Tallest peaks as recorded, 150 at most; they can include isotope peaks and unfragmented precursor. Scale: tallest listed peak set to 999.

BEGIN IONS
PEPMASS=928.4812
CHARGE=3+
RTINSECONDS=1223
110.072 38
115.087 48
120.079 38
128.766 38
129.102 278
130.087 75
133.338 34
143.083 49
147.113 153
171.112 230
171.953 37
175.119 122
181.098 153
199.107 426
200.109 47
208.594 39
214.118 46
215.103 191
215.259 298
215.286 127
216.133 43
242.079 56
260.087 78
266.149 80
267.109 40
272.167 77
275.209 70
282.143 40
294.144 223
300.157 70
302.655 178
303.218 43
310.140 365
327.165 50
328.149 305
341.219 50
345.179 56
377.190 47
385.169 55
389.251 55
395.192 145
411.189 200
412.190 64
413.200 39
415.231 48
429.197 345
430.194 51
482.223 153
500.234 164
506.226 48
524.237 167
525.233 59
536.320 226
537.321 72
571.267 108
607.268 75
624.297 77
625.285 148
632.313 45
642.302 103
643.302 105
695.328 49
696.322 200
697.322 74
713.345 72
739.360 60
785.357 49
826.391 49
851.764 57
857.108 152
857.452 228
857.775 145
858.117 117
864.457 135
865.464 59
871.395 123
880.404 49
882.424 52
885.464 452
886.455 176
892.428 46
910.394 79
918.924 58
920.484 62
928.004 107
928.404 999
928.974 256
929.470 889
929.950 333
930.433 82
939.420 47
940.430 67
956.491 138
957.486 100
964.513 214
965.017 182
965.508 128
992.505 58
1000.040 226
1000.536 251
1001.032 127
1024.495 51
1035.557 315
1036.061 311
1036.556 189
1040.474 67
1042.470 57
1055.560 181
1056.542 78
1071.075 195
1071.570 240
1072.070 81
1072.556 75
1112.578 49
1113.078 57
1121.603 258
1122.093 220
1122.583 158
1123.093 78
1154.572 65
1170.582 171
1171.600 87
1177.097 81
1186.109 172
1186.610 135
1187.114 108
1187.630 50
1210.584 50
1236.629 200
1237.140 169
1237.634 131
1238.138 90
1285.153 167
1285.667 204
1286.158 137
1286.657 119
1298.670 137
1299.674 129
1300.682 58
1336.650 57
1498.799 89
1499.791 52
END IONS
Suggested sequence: (ac)-ATPTETAAAASSALTVKDVAPHDFNKK (confidence 0.99)
Modified residues: acetylation on the N-terminus; Elemental formula: C121H195N33O42; Calculated monoisotopic mass: 2782.4137 Da; Precursor error: +2.9 ppm; Share of listed intensity explained: 54%; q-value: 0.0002; Protein match: 40S ribosomal protein S19 (LOC100831550, I1IIW0); Neutral mass: 2782.422 Da
Peak annotations: 147.113 -> y1, 275.209 -> y2, 389.251 -> y3, 536.320 -> y4, 885.464 -> y7, 956.491 -> y8, 1055.560 -> y9, 1170.582 -> y10, 1298.670 -> y11, 1498.799 -> y13, 964.513 -> y18^2, 1000.040 -> y19^2, 1035.557 -> y20^2, 1071.075 -> y21^2, 1121.603 -> y22^2, 1186.109 -> y23^2, 1236.629 -> y24^2, 1285.153 -> y25^2, 857.108 -> y25^3, 215.103 -> b2, 413.200 -> b4, 643.302 -> b6, 785.357 -> b8, 129.102 -> y1-H2O, 130.087 -> y1-NH3, 920.484 -> y17-NH3^2, 1112.578 -> y22-H2O^2, 1177.097 -> y23-H2O^2, 294.144 -> b3-H2O, 395.192 -> b4-H2O, 524.237 -> b5-H2O, 625.285 -> b6-H2O, 696.322 -> b7-H2O, 115.087 -> internal-AA-CO, 143.083 -> internal-AA, 171.112 -> internal-VA, 181.098 -> internal-TP-H2O, 199.107 -> internal-TP, 214.118 -> internal-AAA, 282.143 -> internal-TPT-H2O, 300.157 -> internal-TPT, 310.140 -> internal-PTE-H2O, 328.149 -> internal-PTE, 429.197 -> internal-TPTE, 500.234 -> internal-PTETA, 110.072 -> immonium H, 120.079 -> immonium F, 200.109 -> internal-TP isotope, 537.321 -> y4 isotope, 697.322 -> b7-H2O isotope, 965.017 -> y18^2 isotope, 1000.536 -> y19^2 isotope, 1001.032 -> y19^2 2nd isotope, 1036.061 -> y20^2 isotope, 1036.556 -> y20^2 2nd isotope, 1071.570 -> y21^2 isotope, 1072.070 -> y21^2 2nd isotope, 1113.078 -> y22-H2O^2 isotope, 1186.610 -> y23^2 isotope, 1187.114 -> y23^2 2nd isotope, 1237.140 -> y24^2 isotope, 1237.634 -> y24^2 2nd isotope, 1238.138 -> y24^2 3rd isotope, 1299.674 -> y11 isotope, 1300.682 -> y11 2nd isotope, 1499.791 -> y13 isotope

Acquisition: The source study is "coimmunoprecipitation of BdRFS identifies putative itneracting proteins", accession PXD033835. The sample originates from Brachypodium distachyon. Conditions of this sample: material: leaf; health: healthy; extract: co-immunoprecipitation eluate, in-gel trypsin digest. Protein cleavage by trypsin. Fragmentation by HCD; spectra measured on Q Exactive HF.